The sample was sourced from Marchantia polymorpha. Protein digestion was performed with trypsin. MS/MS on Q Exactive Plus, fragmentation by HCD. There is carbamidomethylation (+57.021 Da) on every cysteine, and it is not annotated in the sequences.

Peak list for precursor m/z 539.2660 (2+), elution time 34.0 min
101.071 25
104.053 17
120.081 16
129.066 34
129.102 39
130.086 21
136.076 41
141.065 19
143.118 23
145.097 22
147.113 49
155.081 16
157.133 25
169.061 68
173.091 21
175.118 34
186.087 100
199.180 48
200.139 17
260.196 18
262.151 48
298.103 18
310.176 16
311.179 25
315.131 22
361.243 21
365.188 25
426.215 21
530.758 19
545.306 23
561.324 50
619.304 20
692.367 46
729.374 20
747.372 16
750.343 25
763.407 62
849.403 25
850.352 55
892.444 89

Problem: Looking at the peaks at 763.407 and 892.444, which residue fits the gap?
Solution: Peak-to-peak difference 129.037; matches glutamate (E), residue mass 129.043.

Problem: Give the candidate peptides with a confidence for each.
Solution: GQEAMAETLK [99%]

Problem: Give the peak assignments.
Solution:
101.071  imm Q
104.053  imm M
129.102  y(1)-H2O
130.086  y(1)-NH3
147.113  y(1)
169.061  b(2)-NH3
186.087  b(2)
260.196  y(2)
298.103  b(3)-NH3
315.131  b(3)
361.243  y(3)
530.758  precursor-NH3++
561.324  y(5)
692.367  y(6)
763.407  y(7)
892.444  y(8)

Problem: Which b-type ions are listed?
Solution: b2 and b3.

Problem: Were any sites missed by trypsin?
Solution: No site was missed.